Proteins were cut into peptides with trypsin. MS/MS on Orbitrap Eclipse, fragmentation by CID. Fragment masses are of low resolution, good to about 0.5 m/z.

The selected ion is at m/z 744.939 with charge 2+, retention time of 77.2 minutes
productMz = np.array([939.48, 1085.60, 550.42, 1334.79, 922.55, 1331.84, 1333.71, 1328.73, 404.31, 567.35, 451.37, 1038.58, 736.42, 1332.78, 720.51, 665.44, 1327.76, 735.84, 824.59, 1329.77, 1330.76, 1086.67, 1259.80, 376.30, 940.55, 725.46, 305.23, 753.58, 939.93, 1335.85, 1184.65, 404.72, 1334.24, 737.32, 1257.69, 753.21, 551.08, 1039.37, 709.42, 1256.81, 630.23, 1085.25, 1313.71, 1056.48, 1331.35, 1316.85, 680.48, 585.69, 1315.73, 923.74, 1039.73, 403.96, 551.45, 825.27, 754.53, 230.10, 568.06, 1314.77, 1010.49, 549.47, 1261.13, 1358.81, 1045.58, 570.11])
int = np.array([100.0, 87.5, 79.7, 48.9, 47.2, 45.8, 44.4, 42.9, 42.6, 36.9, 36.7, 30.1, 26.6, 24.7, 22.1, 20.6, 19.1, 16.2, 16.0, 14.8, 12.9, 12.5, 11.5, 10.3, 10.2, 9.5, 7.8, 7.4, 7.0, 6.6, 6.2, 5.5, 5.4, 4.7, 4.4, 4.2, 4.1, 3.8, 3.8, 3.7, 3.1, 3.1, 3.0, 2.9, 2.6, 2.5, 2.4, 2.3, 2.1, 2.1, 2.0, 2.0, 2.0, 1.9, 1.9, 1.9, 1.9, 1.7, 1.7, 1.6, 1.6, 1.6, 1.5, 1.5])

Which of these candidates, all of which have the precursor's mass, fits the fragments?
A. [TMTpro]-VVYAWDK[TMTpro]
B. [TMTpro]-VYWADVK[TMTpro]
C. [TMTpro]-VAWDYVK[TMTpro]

[TMTpro]-VYWADVK[TMTpro] (B). Per candidate, the matched b and y ions number 6 for A, 12 for B and 6 for C.

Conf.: firm
Annotation: b5 at 939.48, y6 at 1085.60, y2 at 550.42, y5 at 922.55, b1 at 404.31, b2 at 567.35, y1 at 451.37, b6 at 1038.58, y3 at 665.44, parent-H2O^2+ at 735.84, b4 at 824.59, y6 isotope at 1086.67, a1 at 376.30, a3 at 725.46, b3 at 753.58, y5 isotope at 923.74, b3 isotope at 754.53